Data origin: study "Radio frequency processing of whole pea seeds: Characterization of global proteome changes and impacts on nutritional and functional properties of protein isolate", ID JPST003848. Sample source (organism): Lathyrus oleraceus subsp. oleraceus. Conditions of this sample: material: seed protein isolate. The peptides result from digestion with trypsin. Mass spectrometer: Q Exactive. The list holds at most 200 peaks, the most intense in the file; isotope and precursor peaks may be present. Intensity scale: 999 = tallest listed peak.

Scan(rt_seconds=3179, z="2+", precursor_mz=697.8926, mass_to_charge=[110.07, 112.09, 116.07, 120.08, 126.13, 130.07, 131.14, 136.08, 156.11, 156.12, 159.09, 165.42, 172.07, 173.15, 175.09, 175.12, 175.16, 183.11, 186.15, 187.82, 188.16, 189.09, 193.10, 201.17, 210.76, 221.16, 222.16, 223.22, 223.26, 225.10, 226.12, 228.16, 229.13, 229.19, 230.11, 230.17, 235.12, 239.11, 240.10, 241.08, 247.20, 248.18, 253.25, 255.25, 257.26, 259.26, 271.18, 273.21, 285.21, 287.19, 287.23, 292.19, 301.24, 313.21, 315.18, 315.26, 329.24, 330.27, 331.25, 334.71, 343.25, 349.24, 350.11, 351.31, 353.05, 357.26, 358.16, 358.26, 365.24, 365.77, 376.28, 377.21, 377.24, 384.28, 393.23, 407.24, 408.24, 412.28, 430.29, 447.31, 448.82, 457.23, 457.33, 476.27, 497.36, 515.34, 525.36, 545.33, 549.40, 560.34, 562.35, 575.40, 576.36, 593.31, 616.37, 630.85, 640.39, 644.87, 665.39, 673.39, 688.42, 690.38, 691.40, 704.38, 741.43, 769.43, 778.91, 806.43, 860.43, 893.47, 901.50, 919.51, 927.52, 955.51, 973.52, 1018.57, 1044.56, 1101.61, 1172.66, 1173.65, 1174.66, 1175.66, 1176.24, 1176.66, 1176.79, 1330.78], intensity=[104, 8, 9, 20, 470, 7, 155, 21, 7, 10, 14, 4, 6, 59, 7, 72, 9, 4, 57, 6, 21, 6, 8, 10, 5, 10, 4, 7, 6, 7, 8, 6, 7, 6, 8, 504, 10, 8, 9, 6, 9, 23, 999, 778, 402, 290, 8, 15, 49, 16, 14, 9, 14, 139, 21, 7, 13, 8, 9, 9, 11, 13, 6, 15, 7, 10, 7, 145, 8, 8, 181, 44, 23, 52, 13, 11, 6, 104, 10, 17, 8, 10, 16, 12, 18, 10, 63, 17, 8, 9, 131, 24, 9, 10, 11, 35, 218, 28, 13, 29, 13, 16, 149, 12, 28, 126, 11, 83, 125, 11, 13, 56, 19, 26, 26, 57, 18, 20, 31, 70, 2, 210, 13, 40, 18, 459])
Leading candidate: (tmt)-M(ox)VLDEWK(tmt)
Confidence: good, 90%
Competing matches: -
Chemical formula: C58[13C]8H105N11[15N]2O17S
Theoretical neutral mass: 1393.7681 Da
Precursor error: +1.8 ppm
Matched intensity: 35%
Backbone bonds with an ion: 6 of 6
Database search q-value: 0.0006
Measured neutral mass: 1393.771 Da
Ion assignments: [(126.13, "reporter"), (131.14, "reporter"), (159.09, "W immonium"), (230.17, "cleaved tag"), (358.26, "y(1)-H2O"), (376.28, "y(1)"), (377.21, "b(1)"), (412.28, "b(2)-CH4SO"), (476.27, "b(2)"), (525.36, "b(3)-CH4SO"), (545.33, "y(2)-NH3"), (562.35, "y(2)"), (640.39, "b(4)-CH4SO"), (673.39, "y(3)-H2O"), (691.40, "y(3)"), (704.38, "b(4)"), (769.43, "b(5)-CH4SO"), (806.43, "y(4)"), (901.50, "y(5)-H2O"), (919.51, "y(5)"), (955.51, "b(6)-CH4SO"), (1018.57, "y(6)")]